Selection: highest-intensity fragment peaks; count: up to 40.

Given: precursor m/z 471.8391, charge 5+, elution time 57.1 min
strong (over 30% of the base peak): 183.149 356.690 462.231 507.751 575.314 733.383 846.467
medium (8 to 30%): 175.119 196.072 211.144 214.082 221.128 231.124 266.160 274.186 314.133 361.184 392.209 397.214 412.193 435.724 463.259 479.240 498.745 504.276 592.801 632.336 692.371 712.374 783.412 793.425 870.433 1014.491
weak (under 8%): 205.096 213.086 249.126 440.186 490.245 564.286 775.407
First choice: KHPDTLTFGSSGIGSSAHLTGER
Certainty: 99%
PTMs: none
Precursor mass error: -1.0 ppm
Backbone bonds with an ion: 14 of 22
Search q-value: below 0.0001
Ions assigned: 175.119 y(1), 205.096 internal FG, 213.086 internal PD, 266.160 b(2), 314.133 internal PDT, 356.690 y(6)++, 361.184 y(3), 392.209 y(7)++, 397.214 b(7)++, 435.724 y(8)++, 462.231 y(4), 479.240 y(9)++, 498.745 y(10)-H2O++, 507.751 y(10)++, 564.286 y(11)++, 575.314 y(5), 592.801 y(12)++, 692.371 b(6), 712.374 y(6), 775.407 b(7)-H2O, 783.412 y(7), 793.425 b(7), 870.433 y(8), 1014.491 y(10)

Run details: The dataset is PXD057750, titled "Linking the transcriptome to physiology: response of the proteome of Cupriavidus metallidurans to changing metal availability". The sample is from Cupriavidus metallidurans CH34. Sample details: medium: Tris-buffered mineral salt medium with sodium gluconate. Cleaved with trypsin. Instrument: Orbitrap Exploris 480 (fragmentation by HCD).